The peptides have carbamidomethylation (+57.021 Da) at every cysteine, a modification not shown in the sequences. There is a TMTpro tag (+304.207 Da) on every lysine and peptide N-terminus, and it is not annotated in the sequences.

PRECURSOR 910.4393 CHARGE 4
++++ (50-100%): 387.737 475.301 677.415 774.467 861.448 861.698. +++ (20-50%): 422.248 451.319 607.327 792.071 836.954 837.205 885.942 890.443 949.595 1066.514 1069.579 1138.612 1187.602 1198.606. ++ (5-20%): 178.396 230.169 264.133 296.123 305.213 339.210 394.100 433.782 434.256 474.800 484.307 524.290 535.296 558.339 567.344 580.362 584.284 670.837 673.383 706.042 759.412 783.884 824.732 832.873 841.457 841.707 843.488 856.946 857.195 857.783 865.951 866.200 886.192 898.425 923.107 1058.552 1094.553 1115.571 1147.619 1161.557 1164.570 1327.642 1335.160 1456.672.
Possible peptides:
* EKT[+79.9663]PS[+79.9663]PKEEDEEPES[+79.9663]PPEK (confidence 0.99)
Molecular formula: C124[13C]28H247N26[15N]8O60P3
Mass error: +1.2 ppm
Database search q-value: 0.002
Taxon: Homo sapiens
What each peak is: 305.213 -> cleaved tag, 339.210 -> y3++, 387.737 -> y4++, 394.100 -> PES[+79.9663] internal, 422.248 -> y5-H3PO4++, 433.782 -> b2++, 434.256 -> b1, 451.319 -> y1, 475.301 -> b3-H3PO4++, 524.290 -> b3++, 535.296 -> y7-H3PO4++, 580.362 -> y2, 584.284 -> y7++, 607.327 -> b5-H3PO4++, 677.415 -> y3, 774.467 -> y4, 824.732 -> b12+++, 843.488 -> y5-H3PO4, 885.942 -> prec-H3PO4++++, 886.192 -> prec-H3PO4++++ isotope, 949.595 -> b3-H3PO4, 1058.552 -> b10-H3PO4++, 1069.579 -> y7-H3PO4, 1115.571 -> y14-H3PO4++, 1164.570 -> y14++, 1187.602 -> b12-H3PO4++

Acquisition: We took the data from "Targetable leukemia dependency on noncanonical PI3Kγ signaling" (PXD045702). Source organism: Homo sapiens. Sample conditions: extract: phosphopeptide enrichment (Fe-NTA). Enzyme used for proteolysis: trypsin. Instrument: Orbitrap Fusion Lumos (fragmentation by HCD).